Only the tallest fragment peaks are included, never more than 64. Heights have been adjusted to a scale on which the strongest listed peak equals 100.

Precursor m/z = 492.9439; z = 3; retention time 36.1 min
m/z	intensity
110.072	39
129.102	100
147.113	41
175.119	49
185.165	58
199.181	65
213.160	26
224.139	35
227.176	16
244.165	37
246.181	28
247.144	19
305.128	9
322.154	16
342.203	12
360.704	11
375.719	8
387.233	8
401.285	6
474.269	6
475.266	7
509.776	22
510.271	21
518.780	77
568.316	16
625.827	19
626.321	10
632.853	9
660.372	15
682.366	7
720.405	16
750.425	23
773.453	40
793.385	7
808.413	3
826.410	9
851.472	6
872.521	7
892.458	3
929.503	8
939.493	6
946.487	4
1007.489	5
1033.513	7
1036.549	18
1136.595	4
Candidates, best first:
1) LLDVPLSDRHSPK (confidence 99%)
PTMs: none | Chemical formula: C65H109N19O20 | Theoretical neutral mass: 1475.8096 Da | Bonds covered: 8 of 12 | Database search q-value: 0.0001 | Observed mass: 1475.810 Da | Order not shown by the fragments: S7-S11
Marked peaks: 147.113 [y1+ +K] | 244.165 [y2+ +P] | 826.410 [y7+] | 939.493 [y8+ +L] | 1036.549 [y9+ +P] | 518.780 [y9++] | 568.316 [y10++ +V] | 625.827 [y11++ +D] | 682.366 [y12++ +L] | 227.176 [b2+ +LL] | 342.203 [b3+ +D] | 129.102 [y1-H2O+] | 808.413 [y7-H2O+] | 509.776 [y9-H2O++] | 510.271 [y9-NH3++] | 199.181 [a2+] | 110.072 [H immonium]

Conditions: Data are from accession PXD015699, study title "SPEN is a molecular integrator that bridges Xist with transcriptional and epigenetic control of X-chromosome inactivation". Species: Mus musculus. Recorded for this sample: material: nuclear extract; extract: GFP-trap immunoprecipitate. Digest: trypsin. Spectra were acquired by HCD fragmentation; the instrument was Q Exactive HF-X.